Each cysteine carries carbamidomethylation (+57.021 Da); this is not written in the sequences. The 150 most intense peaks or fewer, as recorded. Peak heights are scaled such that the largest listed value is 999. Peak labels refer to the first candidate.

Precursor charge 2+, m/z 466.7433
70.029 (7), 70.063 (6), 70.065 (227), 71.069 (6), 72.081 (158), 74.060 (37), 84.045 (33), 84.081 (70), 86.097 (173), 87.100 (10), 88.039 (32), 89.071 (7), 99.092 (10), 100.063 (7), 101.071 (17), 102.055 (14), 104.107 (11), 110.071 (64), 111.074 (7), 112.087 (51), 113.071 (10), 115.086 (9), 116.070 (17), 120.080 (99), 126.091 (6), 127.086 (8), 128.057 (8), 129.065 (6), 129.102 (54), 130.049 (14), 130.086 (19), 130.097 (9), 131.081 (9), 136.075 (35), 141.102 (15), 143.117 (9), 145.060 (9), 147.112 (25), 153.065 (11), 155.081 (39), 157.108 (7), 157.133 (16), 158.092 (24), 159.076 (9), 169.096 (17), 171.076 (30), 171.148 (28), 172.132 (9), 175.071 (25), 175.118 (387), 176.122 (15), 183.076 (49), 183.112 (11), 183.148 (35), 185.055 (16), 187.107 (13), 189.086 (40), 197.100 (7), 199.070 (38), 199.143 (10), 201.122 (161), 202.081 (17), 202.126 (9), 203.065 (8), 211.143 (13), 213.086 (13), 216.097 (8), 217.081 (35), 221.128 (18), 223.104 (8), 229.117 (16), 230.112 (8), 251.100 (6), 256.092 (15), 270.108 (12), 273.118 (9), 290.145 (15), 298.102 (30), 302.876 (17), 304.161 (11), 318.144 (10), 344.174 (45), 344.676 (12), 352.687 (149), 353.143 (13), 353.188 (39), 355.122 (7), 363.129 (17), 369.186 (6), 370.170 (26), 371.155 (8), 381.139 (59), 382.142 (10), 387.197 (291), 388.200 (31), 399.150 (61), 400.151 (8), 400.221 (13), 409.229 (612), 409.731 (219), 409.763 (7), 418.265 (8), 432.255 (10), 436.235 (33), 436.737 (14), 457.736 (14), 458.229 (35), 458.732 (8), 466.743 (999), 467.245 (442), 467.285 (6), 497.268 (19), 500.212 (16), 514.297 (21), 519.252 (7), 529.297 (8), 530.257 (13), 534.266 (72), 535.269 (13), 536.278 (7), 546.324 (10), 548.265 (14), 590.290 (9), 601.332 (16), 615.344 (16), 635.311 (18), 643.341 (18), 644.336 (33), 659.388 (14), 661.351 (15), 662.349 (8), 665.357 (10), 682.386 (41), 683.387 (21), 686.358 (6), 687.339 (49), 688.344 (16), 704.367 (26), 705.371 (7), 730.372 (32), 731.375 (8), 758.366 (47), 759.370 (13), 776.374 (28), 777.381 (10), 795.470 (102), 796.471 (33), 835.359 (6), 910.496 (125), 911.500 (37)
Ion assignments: nothing assigned
Proposed peptide: unknown

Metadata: The sample derives from Mus musculus. Co-immunoprecipitation proteomics from mouse hearts to examine interaction partners of BCKDH complex component DBT and of MCCA in wild type versus mitolnc-deficient mice. Specific antibody pull-downs are compared with IgG control pull-downs, with three biological replicates per group, each analysed as several runs. Sample conditions: genotype: wild type; treatment: anti-MCCA antibody pull-down. The protein sample was treated with trypsin for digestion. MS/MS on Q Exactive, fragmentation by HCD.